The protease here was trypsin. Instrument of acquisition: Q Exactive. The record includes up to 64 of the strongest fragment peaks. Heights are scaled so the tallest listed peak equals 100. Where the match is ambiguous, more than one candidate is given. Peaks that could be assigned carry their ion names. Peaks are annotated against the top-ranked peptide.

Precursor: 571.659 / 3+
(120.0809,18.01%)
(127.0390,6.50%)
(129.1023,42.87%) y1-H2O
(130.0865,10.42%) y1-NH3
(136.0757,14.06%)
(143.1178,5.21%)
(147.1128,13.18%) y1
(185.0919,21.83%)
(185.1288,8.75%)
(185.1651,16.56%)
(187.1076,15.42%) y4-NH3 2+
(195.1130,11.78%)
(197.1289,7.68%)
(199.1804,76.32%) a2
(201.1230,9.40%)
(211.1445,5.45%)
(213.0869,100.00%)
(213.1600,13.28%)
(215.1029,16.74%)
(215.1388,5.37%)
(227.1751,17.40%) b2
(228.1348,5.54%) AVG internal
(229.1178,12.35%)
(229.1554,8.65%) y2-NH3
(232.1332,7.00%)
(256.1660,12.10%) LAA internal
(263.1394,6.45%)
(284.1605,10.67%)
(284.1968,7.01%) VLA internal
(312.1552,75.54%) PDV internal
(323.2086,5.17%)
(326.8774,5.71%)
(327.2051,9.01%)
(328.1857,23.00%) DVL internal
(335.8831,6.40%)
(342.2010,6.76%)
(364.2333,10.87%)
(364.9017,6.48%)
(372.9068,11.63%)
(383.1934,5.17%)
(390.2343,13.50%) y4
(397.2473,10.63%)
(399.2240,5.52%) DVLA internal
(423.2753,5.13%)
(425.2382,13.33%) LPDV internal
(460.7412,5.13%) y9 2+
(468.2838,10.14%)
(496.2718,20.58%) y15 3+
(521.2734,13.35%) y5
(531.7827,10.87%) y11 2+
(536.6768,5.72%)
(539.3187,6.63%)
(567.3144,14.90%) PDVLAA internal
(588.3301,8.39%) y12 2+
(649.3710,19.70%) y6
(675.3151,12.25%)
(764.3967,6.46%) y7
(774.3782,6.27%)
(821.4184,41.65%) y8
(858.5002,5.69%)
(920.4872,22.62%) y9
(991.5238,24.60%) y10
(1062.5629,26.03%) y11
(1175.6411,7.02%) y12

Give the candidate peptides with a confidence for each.
LLPDVLAAVGDKMSGVK, probability 99%